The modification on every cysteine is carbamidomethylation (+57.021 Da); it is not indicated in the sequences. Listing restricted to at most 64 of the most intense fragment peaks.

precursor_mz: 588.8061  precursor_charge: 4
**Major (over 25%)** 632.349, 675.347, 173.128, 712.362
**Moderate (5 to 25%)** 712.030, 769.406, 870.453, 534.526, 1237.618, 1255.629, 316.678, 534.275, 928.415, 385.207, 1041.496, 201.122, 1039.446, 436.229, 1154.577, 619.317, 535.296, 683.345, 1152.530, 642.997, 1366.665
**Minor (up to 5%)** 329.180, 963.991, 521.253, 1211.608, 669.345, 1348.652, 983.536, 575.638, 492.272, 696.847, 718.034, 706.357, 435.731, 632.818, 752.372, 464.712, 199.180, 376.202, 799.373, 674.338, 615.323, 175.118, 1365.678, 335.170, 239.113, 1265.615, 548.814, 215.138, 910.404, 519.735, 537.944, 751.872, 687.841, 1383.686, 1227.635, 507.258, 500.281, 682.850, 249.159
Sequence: SIQPAMLRDDEILTHPVFNR (0.99)
Formula: C103H166N30O31S
Theoretical neutral mass: 2351.2056 Da
Mass error: -4.4 ppm
Backbone bonds with an ion: 14 of 19
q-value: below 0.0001
Precursor neutral mass: 2351.195 Da
Order not shown by the fragments: S1-I2, R8-E11, F18-N19
Ions assigned: a2 = 173.128; y1 = 175.118; b2 = 201.122; int(LT) = 215.138; int(TH) = 239.113; y5^2 = 316.678; b3 = 329.180; y6^2 = 385.207; y7^2 = 435.731; y3 = 436.229; y8^2 = 492.272; y4 = 535.296; y13^3 = 537.944; y9^2 = 548.814; y14^3 = 575.638; y5-NH3 = 615.323; y15^3 = 619.317; y5 = 632.349; y16^3 = 642.997; y17^3 = 675.347; y18^3 = 718.034; y6 = 769.406; y7 = 870.453; y16^2 = 963.991; y8 = 983.536

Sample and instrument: Proteolysis was carried out with trypsin. Setup: Orbitrap Fusion Lumos, HCD.